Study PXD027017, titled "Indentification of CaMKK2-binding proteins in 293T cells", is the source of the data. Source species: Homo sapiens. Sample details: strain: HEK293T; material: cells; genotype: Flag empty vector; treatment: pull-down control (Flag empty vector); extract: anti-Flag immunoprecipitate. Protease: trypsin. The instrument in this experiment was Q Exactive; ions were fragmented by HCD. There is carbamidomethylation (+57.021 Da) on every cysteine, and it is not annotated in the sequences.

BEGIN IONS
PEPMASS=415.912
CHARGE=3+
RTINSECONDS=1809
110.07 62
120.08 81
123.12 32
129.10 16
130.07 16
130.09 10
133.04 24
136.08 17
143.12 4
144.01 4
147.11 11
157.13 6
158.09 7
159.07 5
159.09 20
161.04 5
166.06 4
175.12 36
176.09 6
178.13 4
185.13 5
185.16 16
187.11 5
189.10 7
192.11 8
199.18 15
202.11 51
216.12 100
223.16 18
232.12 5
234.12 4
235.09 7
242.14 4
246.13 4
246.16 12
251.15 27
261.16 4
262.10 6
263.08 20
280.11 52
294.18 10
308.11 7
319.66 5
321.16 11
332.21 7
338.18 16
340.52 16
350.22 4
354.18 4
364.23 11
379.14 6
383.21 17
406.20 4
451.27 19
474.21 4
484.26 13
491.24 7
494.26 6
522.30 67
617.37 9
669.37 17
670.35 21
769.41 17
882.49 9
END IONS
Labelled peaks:
y(1)	175.12
y(2)	246.16
y(3)	383.21
y(3)++	192.11
y(4)	484.26
y(5)	670.35
y(6)	769.41
y(7)	882.49
y(8)+++	340.52
b(3)	364.23
y(1)-NH3	158.09
y(4)-NH3++	234.12
a(2)	199.18
internal-HLV	350.22
immonium H	110.07
immonium W	159.09
Match: LLHLVWTHAR
Certainty: 99%
Formula: C59H92N18O12 | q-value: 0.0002 | Neutral mass: 1244.714 Da | Order not fixed by the main ion series: none